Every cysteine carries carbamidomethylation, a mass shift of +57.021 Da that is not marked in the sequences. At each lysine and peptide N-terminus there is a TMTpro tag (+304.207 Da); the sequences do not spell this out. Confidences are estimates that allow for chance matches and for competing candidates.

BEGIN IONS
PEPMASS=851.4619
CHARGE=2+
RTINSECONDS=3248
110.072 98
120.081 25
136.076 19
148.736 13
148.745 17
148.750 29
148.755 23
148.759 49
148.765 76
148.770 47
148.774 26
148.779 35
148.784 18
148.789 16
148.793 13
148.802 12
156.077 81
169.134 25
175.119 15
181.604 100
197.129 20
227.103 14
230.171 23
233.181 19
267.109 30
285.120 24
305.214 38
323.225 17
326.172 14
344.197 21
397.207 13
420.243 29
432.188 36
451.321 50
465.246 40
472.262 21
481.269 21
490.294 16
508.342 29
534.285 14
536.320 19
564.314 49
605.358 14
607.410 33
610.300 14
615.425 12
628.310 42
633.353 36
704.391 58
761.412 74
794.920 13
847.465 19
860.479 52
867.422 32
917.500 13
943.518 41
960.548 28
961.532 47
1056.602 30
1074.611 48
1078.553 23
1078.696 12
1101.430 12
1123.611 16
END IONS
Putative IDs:
#1 DNVAGVTLPVFEH, 0.99
Modifications: only the fixed ones
Molecular formula: C71[13C]7H121N17[15N]2O23
Error: +2.0 ppm
Share of listed intensity explained: 46%
Backbone bonds with an ion: 11 of 12
Source protein: V-type proton ATPase subunit D (Atp6v1d, P57746)
Location: 99-111
Species: Mus musculus
Precursor neutral mass: 1700.909 Da
Peptide ends: one end was not made by the enzyme
Residues whose order the peaks leave open: P9-V10
Labelled peaks: 110.072 = immonium H | 156.077 = y1 | 761.412 = b5 | 704.391 = b4 | 860.479 = b6 | 1074.611 = b8 | 961.532 = b7 | 628.310 = y5 | 943.518 = b7-H2O | 305.214 = whole tag | 633.353 = b3 | 432.188 = y3 | 267.109 = y2-H2O | 1056.602 = b8-H2O | 420.243 = b1 | 169.134 = int PV-CO | 120.081 = immonium F | 285.120 = y2 | 344.197 = int PVF | 197.129 = int PV | 534.285 = b2 | 605.358 = a3 | 610.300 = y5-H2O

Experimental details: The sample under study is from Mus musculus. Sample details: multiplex: pooled TMTpro-16plex channels of mixed experimental conditions. Enzyme: trypsin. Acquired on Orbitrap Eclipse with HCD.